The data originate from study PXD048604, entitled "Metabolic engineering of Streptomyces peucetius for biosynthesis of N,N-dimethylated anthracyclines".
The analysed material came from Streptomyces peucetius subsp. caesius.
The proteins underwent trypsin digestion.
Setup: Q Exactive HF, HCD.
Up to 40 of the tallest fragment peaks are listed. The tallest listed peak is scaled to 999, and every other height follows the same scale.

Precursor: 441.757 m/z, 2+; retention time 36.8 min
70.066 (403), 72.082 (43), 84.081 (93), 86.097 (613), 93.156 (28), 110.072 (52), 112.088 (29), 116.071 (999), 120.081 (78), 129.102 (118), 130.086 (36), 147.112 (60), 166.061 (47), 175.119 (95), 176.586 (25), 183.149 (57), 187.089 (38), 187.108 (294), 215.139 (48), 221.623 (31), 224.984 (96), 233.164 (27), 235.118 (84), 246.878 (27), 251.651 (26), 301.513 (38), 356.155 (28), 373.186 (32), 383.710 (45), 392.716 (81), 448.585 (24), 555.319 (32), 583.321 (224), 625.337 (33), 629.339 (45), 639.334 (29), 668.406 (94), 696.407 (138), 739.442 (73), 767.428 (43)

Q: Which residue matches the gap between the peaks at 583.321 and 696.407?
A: The gap equals 113.086 and corresponds to leucine or isoleucine (L/I), which has a residue mass of 113.084.

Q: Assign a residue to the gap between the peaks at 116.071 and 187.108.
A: Gap: 71.037 | Match: alanine (A) | Residue mass: 71.037

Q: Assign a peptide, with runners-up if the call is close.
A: {"DRTPLIAP": 0.98}

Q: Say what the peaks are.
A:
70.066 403 P immonium
72.082 43 ?
84.081 93 ?
86.097 613 L/I immonium
93.156 28 ?
110.072 52 ?
112.088 29 R-17 immonium
116.071 999 y1
120.081 78 ?
129.102 118 ?
130.086 36 ?
147.112 60 ?
166.061 47 ?
175.119 95 ?
176.586 25 ?
183.149 57 ?
187.089 38 ?
187.108 294 y2
215.139 48 ?
221.623 31 ?
224.984 96 ?
233.164 27 ?
235.118 84 ?
246.878 27 ?
251.651 26 ?
301.513 38 ?
356.155 28 b3-17
373.186 32 b3
383.710 45 ?
392.716 81 ?
448.585 24 ?
555.319 32 ?
583.321 224 b5
625.337 33 ?
629.339 45 ?
639.334 29 ?
668.406 94 a6
696.407 138 b6
739.442 73 ?
767.428 43 ?

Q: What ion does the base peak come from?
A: m/z 116.071 is y1: the last residue (P), charge 1+.